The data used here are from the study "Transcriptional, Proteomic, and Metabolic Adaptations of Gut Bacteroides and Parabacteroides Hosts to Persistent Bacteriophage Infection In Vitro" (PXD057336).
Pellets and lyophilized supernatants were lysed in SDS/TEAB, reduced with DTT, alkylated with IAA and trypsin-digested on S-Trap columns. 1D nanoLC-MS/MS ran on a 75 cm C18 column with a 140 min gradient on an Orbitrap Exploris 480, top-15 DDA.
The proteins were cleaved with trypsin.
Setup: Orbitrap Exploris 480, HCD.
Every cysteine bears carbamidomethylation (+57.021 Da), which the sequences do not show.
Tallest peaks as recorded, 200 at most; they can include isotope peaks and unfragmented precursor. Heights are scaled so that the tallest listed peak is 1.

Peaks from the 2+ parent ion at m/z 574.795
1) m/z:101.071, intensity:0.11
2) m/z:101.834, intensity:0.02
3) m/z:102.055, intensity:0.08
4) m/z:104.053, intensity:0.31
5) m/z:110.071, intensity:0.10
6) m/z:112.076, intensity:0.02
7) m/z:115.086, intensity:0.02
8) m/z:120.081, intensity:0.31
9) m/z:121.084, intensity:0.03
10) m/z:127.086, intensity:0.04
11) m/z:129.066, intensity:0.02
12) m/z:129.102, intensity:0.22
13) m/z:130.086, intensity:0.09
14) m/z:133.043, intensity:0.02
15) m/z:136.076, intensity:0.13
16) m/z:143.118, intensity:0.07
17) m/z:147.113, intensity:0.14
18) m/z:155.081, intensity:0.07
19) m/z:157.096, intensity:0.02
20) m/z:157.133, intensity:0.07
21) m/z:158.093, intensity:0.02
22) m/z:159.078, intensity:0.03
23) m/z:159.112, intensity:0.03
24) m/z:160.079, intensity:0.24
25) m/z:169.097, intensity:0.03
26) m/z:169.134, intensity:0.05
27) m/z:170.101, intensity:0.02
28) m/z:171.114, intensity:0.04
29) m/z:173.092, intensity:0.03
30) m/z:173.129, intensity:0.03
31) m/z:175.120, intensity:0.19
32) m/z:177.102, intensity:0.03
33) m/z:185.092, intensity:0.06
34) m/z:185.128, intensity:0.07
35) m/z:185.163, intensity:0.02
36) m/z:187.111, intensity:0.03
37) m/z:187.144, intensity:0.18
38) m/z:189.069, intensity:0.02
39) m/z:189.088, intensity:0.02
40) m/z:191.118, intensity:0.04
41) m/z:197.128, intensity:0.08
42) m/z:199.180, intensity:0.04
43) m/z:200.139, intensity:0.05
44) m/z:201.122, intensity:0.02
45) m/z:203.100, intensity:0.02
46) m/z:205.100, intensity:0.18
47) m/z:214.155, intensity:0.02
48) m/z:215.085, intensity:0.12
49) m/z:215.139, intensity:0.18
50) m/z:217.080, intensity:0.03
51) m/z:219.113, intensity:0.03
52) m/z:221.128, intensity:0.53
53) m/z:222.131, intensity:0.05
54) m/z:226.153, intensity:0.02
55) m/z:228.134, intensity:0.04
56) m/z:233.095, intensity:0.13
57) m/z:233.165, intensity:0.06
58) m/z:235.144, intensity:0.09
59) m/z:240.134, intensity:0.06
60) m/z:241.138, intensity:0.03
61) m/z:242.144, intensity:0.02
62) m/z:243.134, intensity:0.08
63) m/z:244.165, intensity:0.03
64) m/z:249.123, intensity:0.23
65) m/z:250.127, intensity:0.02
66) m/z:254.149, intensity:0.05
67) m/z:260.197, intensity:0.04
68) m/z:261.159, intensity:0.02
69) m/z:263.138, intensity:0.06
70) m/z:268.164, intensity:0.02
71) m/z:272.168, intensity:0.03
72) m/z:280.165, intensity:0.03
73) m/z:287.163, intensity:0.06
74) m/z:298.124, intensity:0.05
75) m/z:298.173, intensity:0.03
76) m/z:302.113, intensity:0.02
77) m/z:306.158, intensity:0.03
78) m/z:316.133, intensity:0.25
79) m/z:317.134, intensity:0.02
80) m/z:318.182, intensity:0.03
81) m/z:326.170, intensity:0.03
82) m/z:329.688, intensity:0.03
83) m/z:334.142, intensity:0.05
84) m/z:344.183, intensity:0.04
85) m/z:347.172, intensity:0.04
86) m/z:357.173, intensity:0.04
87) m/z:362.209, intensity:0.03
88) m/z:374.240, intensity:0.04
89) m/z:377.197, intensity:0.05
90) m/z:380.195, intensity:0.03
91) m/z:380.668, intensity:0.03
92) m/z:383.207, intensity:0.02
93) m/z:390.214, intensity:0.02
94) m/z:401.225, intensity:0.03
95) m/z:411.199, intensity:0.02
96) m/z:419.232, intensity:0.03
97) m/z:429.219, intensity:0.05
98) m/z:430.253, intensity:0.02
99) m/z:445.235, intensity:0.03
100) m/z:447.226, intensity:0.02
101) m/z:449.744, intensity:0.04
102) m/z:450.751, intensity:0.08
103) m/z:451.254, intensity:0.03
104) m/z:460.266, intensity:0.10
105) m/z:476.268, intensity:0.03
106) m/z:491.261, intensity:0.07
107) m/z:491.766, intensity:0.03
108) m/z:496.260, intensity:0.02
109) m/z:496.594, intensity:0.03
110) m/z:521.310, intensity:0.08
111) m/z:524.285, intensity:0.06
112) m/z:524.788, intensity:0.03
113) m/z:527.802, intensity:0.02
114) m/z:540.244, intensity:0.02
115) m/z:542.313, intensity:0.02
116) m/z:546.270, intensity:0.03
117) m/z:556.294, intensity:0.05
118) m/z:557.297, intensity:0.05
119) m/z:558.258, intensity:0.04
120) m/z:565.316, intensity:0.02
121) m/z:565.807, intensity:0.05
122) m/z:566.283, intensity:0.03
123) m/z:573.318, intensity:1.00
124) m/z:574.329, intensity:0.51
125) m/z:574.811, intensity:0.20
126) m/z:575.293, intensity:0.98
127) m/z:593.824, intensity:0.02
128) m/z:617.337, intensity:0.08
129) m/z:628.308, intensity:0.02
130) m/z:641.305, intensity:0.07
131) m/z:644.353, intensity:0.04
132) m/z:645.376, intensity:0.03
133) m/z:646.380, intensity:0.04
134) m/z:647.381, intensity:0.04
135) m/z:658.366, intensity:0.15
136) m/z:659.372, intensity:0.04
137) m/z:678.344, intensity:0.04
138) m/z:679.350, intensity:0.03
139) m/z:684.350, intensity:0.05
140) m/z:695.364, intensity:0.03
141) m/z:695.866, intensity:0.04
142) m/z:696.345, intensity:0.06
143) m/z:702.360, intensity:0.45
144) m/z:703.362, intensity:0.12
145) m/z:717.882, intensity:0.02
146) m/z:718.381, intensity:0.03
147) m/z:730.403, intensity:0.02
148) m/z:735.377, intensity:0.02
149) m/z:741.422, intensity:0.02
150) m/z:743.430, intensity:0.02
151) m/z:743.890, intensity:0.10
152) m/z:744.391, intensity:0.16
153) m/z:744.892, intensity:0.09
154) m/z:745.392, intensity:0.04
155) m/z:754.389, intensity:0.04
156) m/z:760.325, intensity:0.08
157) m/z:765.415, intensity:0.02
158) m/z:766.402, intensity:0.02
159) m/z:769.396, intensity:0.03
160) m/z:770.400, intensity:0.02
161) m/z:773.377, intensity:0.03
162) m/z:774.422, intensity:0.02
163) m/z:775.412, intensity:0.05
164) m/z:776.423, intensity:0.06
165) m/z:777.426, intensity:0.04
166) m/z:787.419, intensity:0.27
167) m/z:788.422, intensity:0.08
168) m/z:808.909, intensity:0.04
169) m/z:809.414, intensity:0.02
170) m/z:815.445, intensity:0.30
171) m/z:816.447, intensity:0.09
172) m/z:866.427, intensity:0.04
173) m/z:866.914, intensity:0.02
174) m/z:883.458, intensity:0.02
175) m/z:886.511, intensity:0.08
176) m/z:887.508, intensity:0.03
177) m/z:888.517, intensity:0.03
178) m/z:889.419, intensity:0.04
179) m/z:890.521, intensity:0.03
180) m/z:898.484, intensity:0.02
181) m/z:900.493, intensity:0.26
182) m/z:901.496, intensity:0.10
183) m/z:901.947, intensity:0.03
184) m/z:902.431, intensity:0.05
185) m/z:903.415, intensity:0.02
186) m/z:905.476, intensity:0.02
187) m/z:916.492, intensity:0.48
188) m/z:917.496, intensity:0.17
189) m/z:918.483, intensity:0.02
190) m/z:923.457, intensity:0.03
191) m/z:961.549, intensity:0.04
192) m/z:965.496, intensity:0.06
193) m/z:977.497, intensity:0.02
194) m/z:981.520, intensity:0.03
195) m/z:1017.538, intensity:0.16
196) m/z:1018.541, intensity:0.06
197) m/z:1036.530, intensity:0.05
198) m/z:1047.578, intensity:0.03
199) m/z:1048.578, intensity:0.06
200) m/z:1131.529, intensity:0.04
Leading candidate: MTTLEPVAMR
Estimated confidence: confident, 99%
Elemental formula: C48H85N13O15S2 | Monoisotopic mass: 1147.5730 Da | Share of listed intensity explained: 25% | Bonds covered: 9 of 9 | Observed mass: 1147.575 Da | Order taken from the database: none
Ion assignments:
mz,ion
102.055,E immonium
104.053,M immonium
158.093,y1-NH3
175.120,y1
205.100,a2
215.085,b2-H2O
233.095,b2
268.164,int PVA
287.163,y5++
306.158,y2
316.133,b3-H2O
317.134,b3-H2O M+1
326.170,int EPV
334.142,b3
344.183,int TLE
377.197,y3
419.232,a4
429.219,b4-H2O
447.226,b4
449.744,y8-H2O++
476.268,y4
556.294,y5-NH3
558.258,b5-H2O
566.283,p-NH3++
684.350,y6-H2O
702.360,y6
703.362,y6 M+1
815.445,y7
816.447,y7 M+1
898.484,y8-H2O
916.492,y8
917.496,y8 M+1
1017.538,y9
1018.541,y9 M+1
Likely interfering peptide: TFIEHFNLK (2+, m/z 574.81): y1 147.113, b2 249.123, y2 260.197, b3 362.209, y3 374.240, y4 521.310, b5 628.308, y5 658.366, b7 889.419, y7 900.493